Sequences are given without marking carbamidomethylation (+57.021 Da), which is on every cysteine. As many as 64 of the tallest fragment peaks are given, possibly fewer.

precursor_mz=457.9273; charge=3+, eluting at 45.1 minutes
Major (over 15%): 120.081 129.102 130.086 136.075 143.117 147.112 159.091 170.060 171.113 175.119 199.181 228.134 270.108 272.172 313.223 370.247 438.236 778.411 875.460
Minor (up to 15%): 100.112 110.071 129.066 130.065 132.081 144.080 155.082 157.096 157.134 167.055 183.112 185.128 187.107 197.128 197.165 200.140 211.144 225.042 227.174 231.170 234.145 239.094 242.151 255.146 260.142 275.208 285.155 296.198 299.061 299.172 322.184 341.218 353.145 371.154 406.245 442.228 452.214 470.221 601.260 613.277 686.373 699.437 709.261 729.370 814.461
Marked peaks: y1+ 147.112; y2+ 275.208; y3+ 406.245; y7+ 778.411; y8+ 875.460; y8++ 438.236; b2+ 157.096; b4+ 341.218; y1-NH3+ 130.086; a2+ 129.102; a4+ 313.223; internal-AGV 228.134; internal-GIA 242.151; internal-PGD 270.108; internal-GIAG 299.172; internal-PGDT 371.154; internal-PGDTV 470.221; internal-PGDTVM 601.260
Rank 1: VGIAGVPGDTVMKK
ID confidence: 0.98
Chemical formula: C60H106N16O18S
Calculated mass: 1370.7592 Da
Error: +0.7 ppm
Bond coverage: 7 of 13
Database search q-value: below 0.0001
Observed mass: 1370.760 Da
Order not shown by the fragments: V1-G2, I3-A4, G5-V6, G8-V11

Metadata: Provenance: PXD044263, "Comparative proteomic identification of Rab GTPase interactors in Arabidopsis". The sample under study is from Arabidopsis thaliana. Conditions of this sample: strain: Col-0; material: roots; treatment: naphthyl acetic acid; dose: 5 µM; time: 3 days after treatment (17 days growth); medium: 0.3x Murashige and Skoog, 1% sucrose, liquid; extract: anti-GFP co-immunoprecipitation of crosslinked microsomes. The digest was prepared with trypsin. Instrument = Q Exactive.